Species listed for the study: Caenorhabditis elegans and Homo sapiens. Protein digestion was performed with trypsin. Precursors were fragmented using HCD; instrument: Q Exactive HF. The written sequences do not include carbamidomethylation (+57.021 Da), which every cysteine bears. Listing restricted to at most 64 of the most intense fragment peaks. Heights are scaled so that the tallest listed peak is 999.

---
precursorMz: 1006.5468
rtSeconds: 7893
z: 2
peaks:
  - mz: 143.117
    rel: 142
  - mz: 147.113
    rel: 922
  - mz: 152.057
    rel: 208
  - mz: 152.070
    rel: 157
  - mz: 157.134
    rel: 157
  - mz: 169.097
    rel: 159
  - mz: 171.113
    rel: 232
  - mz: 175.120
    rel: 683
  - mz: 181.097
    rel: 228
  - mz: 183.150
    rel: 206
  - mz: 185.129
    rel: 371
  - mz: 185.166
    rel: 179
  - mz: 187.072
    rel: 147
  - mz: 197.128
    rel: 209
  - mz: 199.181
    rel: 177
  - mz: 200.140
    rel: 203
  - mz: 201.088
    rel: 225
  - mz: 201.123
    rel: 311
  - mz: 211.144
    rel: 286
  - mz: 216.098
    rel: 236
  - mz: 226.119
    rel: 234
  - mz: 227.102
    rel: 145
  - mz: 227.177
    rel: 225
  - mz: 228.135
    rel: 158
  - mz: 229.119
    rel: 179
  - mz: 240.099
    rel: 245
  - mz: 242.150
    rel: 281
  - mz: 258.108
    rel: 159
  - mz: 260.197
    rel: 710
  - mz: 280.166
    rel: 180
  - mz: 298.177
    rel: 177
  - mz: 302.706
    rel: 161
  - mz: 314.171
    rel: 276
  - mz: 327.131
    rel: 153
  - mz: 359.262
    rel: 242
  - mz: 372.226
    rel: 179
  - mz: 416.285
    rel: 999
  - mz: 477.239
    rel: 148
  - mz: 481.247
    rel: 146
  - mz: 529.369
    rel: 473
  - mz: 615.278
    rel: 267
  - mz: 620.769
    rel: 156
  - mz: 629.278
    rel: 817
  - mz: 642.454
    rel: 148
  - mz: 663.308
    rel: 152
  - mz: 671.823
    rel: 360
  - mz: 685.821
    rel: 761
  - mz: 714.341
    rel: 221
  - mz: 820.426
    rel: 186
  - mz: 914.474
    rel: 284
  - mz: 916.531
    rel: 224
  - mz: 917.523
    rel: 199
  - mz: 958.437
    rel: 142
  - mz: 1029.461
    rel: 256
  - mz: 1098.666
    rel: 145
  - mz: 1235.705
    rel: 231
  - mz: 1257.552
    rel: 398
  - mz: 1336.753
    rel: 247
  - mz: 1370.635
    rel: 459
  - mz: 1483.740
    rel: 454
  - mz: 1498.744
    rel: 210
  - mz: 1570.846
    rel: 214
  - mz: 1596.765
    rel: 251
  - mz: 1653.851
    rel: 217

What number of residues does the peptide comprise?
Peptide length = 18 residues.

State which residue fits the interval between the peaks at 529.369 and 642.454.
The interval measures 113.085 and matches leucine or isoleucine (L/I), residue mass 113.084.

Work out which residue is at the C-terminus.
It is lysine (K).

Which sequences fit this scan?
IAEQSFTHDNNLLIGVIK
Reliability: secure
Could also be: none

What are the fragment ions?
- 143.117: internal-IG-CO
- 147.113: y1
- 157.134: a2
- 171.113: internal-IG
- 185.129: b2
- 199.181: internal-LL-CO
- 200.140: internal-NL-CO
- 201.088: internal-AE
- 216.098: internal-QS
- 227.177: internal-LL
- 228.135: internal-NL
- 240.099: internal-EQ-H2O
- 258.108: internal-EQ
- 260.197: y2
- 314.171: b3
- 359.262: y3
- 416.285: y4
- 529.369: y5
- 620.769: b11-NH3++
- 629.278: b11++
- 642.454: y6
- 685.821: b12++
- 914.474: y16++
- 1029.461: b9
- 1098.666: y10
- 1235.705: y11
- 1257.552: b11
- 1336.753: y12
- 1370.635: b12
- 1483.740: b13
- 1570.846: y14
- 1653.851: b15